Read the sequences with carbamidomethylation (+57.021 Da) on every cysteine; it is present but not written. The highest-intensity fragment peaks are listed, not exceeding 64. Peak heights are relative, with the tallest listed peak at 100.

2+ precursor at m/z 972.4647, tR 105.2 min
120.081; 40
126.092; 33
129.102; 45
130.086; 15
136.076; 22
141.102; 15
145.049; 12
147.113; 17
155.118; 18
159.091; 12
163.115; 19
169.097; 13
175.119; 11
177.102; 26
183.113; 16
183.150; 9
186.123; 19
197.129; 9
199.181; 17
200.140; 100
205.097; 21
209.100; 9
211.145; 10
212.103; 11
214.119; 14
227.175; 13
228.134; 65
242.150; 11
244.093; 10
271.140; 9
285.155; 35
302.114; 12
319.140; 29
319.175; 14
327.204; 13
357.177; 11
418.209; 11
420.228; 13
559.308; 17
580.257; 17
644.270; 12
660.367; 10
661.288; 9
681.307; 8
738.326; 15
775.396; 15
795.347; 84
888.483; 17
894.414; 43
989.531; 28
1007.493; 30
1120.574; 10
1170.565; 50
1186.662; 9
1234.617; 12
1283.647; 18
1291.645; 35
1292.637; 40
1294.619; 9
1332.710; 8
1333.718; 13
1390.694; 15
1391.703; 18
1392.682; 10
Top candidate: GFNVNEIYLVGGTCCLK
Conf.: 90%
Other possibilities: none
Modifications: only the fixed ones; Chemical formula: C85H134N22O26S2; Precursor mass error: -6.8 ppm; Intensity explained: 43%; Backbone bonds with an ion: 13 of 16; Precursor neutral mass: 1942.915 Da
Identified fragments:
- 795.347: y7
- 1170.565: y10
- 129.102: y1-H2O
- 894.414: y8
- 120.081: Imm-F
- 1007.493: y9
- 319.140: b3
- 177.102: a2
- 136.076: Imm-Y
- 205.097: b2
- 1283.647: y11
- 147.113: y1
- 580.257: y4
- 130.086: y1-NH3
- 738.326: y6
- 214.119: internal-VGG
- 327.204: internal-LVGG
- 420.228: y3
- 302.114: b3-NH3
- 644.270: b6-NH3
- 357.177: internal-NEI
- 418.209: b4
- 661.288: b6
- 681.307: y5

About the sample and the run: The enzyme used for digestion was trypsin. Fragment spectra were generated by HCD and measured on Q Exactive.